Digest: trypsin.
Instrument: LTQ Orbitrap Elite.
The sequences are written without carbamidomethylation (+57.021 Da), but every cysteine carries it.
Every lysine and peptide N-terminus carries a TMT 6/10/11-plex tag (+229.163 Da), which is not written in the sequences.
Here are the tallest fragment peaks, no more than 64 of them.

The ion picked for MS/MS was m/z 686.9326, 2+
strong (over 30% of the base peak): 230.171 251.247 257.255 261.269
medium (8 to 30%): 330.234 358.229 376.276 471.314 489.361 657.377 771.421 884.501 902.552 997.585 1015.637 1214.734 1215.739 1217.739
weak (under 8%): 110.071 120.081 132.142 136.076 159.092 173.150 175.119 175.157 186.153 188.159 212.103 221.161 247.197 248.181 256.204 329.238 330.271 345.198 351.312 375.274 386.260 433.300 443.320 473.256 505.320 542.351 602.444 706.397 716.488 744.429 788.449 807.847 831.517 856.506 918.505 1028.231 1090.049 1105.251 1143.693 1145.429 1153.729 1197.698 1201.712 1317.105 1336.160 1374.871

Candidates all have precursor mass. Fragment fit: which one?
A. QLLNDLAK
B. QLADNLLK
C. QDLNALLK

Choice B, QLADNLLK. Matched b and y fragment ions: 6 for A, 14 for B and 9 for C.

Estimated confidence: very strong
Peak assignments:
376.276 → y1
489.361 → y2
602.444 → y3
716.488 → y4
831.517 → y5
902.552 → y6
1015.637 → y7
358.229 → b1
471.314 → b2
542.351 → b3
657.377 → b4
771.421 → b5
884.501 → b6
997.585 → b7
330.234 → a1
443.320 → a2
856.506 → a6
230.171 → whole tag